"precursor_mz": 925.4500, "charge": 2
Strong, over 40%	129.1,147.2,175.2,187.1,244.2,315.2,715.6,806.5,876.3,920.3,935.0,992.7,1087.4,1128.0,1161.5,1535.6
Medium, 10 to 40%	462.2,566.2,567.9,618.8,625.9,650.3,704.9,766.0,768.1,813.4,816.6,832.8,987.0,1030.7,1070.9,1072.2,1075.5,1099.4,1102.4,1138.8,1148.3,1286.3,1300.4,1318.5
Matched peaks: 147.2: y1+; 315.2: y3+; 462.2: y4+; 650.3: y6+; 876.3: y8+; 1318.5: y12+; 1535.6: b14+; 129.1: y1-H2O+; 175.2: a2+
Proposed sequence: MAETVSARQPEGMFPAK (very high, 99%)
Molecular formula: C79H128N22O25S2
Precursor mass error: -0.4 ppm
Explained intensity: 28%
Taxon: Mus musculus
Order not fixed by the main ion series: M1-V5, S6-Q9, P10-E11, G12-M13, P15-A16

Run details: organism=Mus musculus. Sample details: strain: Swiss; material: brain synaptic membrane fraction; time: postnatal day 15; extract: co-immunoprecipitation, on-bead tryptic digest. The proteins had been digested by trypsin. Spectra from Orbitrap Fusion, fragmentation method HCD. Low-resolution MS/MS; allow 0.5 m/z on fragment masses.